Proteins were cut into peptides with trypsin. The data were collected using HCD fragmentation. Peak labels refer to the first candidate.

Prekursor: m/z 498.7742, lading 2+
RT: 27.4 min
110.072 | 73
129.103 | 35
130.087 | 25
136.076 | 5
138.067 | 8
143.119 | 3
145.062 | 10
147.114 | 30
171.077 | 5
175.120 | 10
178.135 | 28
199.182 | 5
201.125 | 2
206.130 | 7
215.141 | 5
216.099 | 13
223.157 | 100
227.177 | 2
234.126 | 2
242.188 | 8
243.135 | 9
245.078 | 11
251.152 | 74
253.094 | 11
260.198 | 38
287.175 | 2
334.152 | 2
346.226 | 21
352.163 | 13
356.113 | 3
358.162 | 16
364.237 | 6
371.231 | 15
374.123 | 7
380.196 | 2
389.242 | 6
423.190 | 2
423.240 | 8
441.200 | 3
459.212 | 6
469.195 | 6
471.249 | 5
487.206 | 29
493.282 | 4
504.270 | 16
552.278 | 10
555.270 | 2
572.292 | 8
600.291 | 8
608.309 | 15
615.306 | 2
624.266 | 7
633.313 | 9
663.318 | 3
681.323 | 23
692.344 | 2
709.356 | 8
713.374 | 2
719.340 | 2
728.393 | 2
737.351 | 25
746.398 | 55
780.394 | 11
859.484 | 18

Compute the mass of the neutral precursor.
Mass (neutral) 995.534 Da, computed as (m/z − 1.00728) × 2.

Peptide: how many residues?
It contains 8 residues.

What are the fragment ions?
223.16 [a2] | 251.15 [b2] | 110.07 [Imm-H] | 746.40 [y6] | 260.20 [y2] | 129.10 [y1-H2O] | 147.11 [y1] | 487.21 [internal IEDE] | 737.35 [b6] | 130.09 [y1-NH3] | 346.23 [b3-H2O] | 859.48 [y7] | 358.16 [internal IED] | 504.27 [y4] | 371.23 [y3-H2O] | 608.31 [b5] | 245.08 [internal ED] | 243.14 [internal IE] | 633.31 [y5] | 242.19 [y2-H2O] | 709.36 [a6] | 374.12 [internal EDE] | 389.24 [y3] | 364.24 [b3] | 471.25 [internal IIED] | 215.14 [internal IE-CO] | 199.18 [internal II-CO] | 493.28 [b4] | 356.11 [internal EDE-H2O] | 719.34 [b6-H2O] | 227.18 [internal II] | 615.31 [y5-H2O] | 728.39 [y6-H2O]

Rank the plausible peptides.
1) HIIEDEIK | very high

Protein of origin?
Adenomatous polyposis coli protein (APC, P25054), residues 1054 to 1061.

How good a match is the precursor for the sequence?
By calculation the m/z is 498.7717, which means an error of +5.1 ppm.